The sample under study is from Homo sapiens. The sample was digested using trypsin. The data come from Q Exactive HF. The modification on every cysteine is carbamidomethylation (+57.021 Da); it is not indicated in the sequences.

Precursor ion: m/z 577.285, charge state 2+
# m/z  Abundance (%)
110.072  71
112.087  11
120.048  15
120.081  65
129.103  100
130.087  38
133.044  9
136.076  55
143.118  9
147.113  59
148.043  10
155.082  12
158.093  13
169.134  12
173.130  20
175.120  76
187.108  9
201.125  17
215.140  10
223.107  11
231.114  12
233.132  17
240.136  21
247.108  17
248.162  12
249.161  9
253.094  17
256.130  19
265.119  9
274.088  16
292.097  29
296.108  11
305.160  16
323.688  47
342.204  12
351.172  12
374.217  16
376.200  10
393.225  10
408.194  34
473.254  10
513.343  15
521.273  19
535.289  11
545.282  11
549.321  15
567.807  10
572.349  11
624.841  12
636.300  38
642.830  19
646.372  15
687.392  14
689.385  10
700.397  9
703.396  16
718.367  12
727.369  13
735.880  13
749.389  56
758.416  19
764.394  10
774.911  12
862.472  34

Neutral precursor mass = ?
1152.555 Da [(m/z − 1.00728) × 2].

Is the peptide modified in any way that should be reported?
Yes; oxidation on M3.

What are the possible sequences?
#1 GSM[+15.9949]ILDICTK, secure, 99%

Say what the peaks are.
129.103  y1-H2O
130.087  y1-NH3
133.044  Imm-C(cam)
147.113  y1
248.162  y2
274.088  b3-H2O
292.097  b3
342.204  internal ILD
408.194  y3
521.273  y4
545.282  precursor-CH4SO++
636.300  y5
749.389  y6
862.472  y7

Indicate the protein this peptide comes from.
Complement C3 (C3, Q2UVX4, Bos taurus), residues 1381 to 1390.

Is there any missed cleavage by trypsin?
No site was missed.